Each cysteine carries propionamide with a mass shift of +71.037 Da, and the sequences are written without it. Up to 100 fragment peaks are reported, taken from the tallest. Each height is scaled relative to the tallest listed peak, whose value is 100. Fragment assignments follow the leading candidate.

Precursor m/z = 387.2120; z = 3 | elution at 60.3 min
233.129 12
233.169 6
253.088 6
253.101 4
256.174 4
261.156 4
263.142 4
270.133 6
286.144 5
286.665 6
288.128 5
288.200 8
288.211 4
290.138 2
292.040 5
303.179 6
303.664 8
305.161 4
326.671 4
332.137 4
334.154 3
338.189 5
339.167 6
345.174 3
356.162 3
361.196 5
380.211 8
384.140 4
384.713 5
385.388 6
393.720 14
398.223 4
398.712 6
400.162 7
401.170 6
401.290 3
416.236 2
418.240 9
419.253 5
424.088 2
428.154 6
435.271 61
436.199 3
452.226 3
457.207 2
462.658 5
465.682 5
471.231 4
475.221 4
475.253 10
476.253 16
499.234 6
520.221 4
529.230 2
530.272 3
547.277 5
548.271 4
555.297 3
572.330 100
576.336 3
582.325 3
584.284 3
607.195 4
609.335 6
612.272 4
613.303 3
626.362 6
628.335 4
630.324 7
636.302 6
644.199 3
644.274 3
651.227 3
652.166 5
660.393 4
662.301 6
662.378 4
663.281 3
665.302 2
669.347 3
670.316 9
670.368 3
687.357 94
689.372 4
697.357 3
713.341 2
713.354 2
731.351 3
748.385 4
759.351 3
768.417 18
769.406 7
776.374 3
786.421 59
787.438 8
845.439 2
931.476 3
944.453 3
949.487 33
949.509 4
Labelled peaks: 288.20 -> y2 +LR, 435.27 -> y3 +F, 572.33 -> y4 +H, 286.67 -> y4^2+, 687.36 -> y5 +D, 786.42 -> y6 +V, 393.72 -> y6^2+, 949.49 -> y7 +Y, 475.25 -> y7^2+, 418.24 -> y3-NH3, 555.30 -> y4-NH3, 669.35 -> y5-H2O, 768.42 -> y6-H2O, 769.41 -> y6-NH3, 384.71 -> y6-H2O^2+, 931.48 -> y7-H2O, 400.16 -> int. DHF, 475.22 -> int. PYVD
Best match: LPYVDHFLR, probability 99%
Modifications: none; Molecular formula: C56H82N14O13; Mass error: -3.8 ppm; Matched intensity: 55%; Bond coverage: 6 of 8; Protein's organism: Homo sapiens; Observed mass: 1158.614 Da; Specificity: one end was not made by the enzyme; Residues whose order the peaks leave open: L1-P2, L8-R9

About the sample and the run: Source organism: Homo sapiens. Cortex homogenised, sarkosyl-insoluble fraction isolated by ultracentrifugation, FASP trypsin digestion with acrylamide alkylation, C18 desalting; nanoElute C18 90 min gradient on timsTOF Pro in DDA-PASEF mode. Sample details: material: cerebral cortex; clinical group: chronic traumatic encephalopathy; extract: sarkosyl-insoluble fraction. The protease here was trypsin. Measurements were performed with timsTOF Pro as the instrument.